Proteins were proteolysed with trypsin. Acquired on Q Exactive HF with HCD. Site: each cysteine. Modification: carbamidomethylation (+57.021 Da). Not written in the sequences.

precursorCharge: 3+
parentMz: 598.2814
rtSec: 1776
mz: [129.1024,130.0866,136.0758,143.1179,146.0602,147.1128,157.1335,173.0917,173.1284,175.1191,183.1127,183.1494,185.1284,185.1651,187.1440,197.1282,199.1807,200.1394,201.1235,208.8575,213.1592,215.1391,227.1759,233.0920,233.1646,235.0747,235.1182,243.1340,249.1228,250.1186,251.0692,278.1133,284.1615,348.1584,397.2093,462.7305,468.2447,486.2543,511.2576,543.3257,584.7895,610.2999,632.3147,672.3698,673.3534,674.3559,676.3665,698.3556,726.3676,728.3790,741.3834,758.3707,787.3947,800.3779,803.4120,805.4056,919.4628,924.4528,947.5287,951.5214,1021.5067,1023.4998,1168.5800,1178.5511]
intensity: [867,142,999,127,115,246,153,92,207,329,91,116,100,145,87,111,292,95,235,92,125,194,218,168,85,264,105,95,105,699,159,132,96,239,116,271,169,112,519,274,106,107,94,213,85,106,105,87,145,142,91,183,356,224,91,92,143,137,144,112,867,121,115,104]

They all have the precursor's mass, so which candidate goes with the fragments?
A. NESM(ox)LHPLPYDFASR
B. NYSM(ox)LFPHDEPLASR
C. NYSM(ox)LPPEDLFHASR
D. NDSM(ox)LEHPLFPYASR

Final answer: B, NYSM(ox)LFPHDEPLASR. Tally of matched b and y ions: 1 for A, 12 for B, 5 for C and 1 for D.

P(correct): 99%
Fragment matches: 136.08 [imm. Y], 157.13 [internal LA-CO], 175.12 [y1], 185.13 [internal LA], 235.07 [internal SM(ox)], 235.12 [internal PH], 250.12 [a2], 278.11 [b2], 348.16 [internal SM(ox)L], 462.73 [y8²⁺], 511.26 [y9²⁺], 543.33 [y5], 584.79 [y10²⁺], 672.37 [y6], 726.37 [y13-CH4SO²⁺], 758.37 [y13²⁺], 787.39 [y7], 924.45 [y8], 1021.51 [y9], 1168.58 [y10]